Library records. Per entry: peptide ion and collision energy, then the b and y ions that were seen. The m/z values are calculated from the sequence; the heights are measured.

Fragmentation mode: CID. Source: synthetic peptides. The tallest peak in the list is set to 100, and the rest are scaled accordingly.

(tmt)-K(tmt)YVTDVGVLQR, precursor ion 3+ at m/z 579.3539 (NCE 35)
(175.119 2) = y(1)
(286.679 1) = y(5)++
(294.218 6) = b(1)++
(375.749 13) = b(2)++
(393.727 1) = y(7)++
(416.262 2) = y(3)
(425.284 19) = b(3)++
(475.807 5) = b(4)++
(515.330 1) = y(4)
(533.321 100) = b(5)++
(572.352 6) = y(5)
(582.855 2) = b(6)++
(587.428 1) = b(1)
(611.366 37) = b(7)++
(660.900 34) = b(8)++
(671.420 35) = y(6)
(717.442 9) = b(9)++
(781.471 11) = b(10)++
(786.447 4) = y(7)
(887.495 12) = y(8)
(986.563 3) = y(9)
(1149.626 3) = y(10)

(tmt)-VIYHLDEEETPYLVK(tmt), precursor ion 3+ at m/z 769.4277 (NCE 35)
(329.239 5) = b(1)
(371.726 5) = b(4)++
(376.276 24) = y(1)
(424.776 8) = y(5)++
(428.268 4) = b(5)++
(442.323 3) = b(2)
(475.344 26) = y(2)
(485.782 13) = b(6)++
(550.303 14) = b(7)++
(588.428 14) = y(3)
(604.342 2) = y(8)++
(605.386 7) = b(3)
(614.824 18) = b(8)++
(668.864 4) = y(9)++
(679.346 57) = b(9)++
(726.377 6) = y(10)++
(729.869 100) = b(10)++
(742.445 48) = b(4)
(751.492 33) = y(4)
(778.396 4) = b(11)++
(848.544 83) = y(5)
(851.448 5) = y(12)++
(855.529 5) = b(5)
(859.927 20) = b(12)++
(916.469 24) = b(13)++
(932.980 1) = y(13)++
(949.592 14) = y(6)
(966.004 18) = b(14)++
(970.556 4) = b(6)
(989.522 2) = y(14)++
(1078.635 5) = y(7)
(1099.599 3) = b(7)
(1207.677 2) = y(8)
(1228.641 2) = b(8)
(1336.720 1) = y(9)
(1357.684 3) = b(9)
(1458.731 4) = b(10)

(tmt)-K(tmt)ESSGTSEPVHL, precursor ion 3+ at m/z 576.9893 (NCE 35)
(269.161 10) = y(2)
(358.739 3) = b(2)++
(465.282 4) = y(4)
(524.806 3) = b(6)++
(568.322 1) = b(7)++
(632.843 27) = b(8)++
(681.357 30) = y(6)
(730.904 100) = b(10)++

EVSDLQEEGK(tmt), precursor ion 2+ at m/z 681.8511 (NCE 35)
(229.118 2) = b(2)
(316.150 4) = b(3)
(376.276 47) = y(1)
(410.224 4) = y(5)++
(431.177 4) = b(4)
(433.297 100) = y(2)
(524.280 4) = y(7)++
(544.261 20) = b(5)
(562.340 61) = y(3)
(617.330 4) = y(9)++
(672.320 10) = b(6)
(691.382 54) = y(4)
(801.362 18) = b(7)
(819.441 34) = y(5)
(930.405 11) = b(8)
(932.525 15) = y(6)
(987.427 3) = b(9)
(1047.552 2) = y(7)
(1134.584 3) = y(8)

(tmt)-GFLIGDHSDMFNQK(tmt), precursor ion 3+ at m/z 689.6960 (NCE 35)
(287.192 1) = b(1)
(309.692 2) = y(3)++
(376.276 40) = y(1)
(434.260 6) = b(2)
(448.747 2) = y(5)++
(485.271 34) = b(7)++
(504.334 24) = y(2)
(506.260 5) = y(6)++
(528.787 22) = b(8)++
(547.344 16) = b(3)
(549.776 2) = y(7)++
(586.301 100) = b(9)++
(618.377 88) = y(3)
(651.821 61) = b(10)++
(660.428 21) = b(4)
(675.819 12) = y(9)++
(704.330 2) = y(10)++
(717.450 9) = b(5)
(725.355 45) = b(11)++
(760.872 4) = y(11)++
(765.446 55) = y(4)
(782.377 36) = b(12)++
(817.414 2) = y(12)++
(832.477 57) = b(6)
(846.406 31) = b(13)++
(890.948 2) = y(13)++
(896.486 28) = y(5)
(969.536 7) = b(7)
(1011.513 21) = y(6)
(1098.545 17) = y(7)
(1171.594 2) = b(9)

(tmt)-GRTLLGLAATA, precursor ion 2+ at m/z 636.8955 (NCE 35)
(191.103 2) = y(2)
(287.192 1) = b(1)
(385.758 4) = b(5)++
(414.269 12) = b(6)++
(443.293 3) = b(2)
(446.261 1) = y(5)
(470.811 30) = b(7)++
(493.803 2) = y(10)++
(503.282 2) = y(6)
(506.329 81) = b(8)++
(541.848 100) = b(9)++
(544.340 3) = b(3)
(592.372 72) = b(10)++
(616.366 3) = y(7)
(657.424 3) = b(4)
(729.451 1) = y(8)
(770.509 7) = b(5)
(827.530 7) = b(6)
(830.498 2) = y(9)
(940.614 13) = b(7)
(1011.651 18) = b(8)
(1082.688 19) = b(9)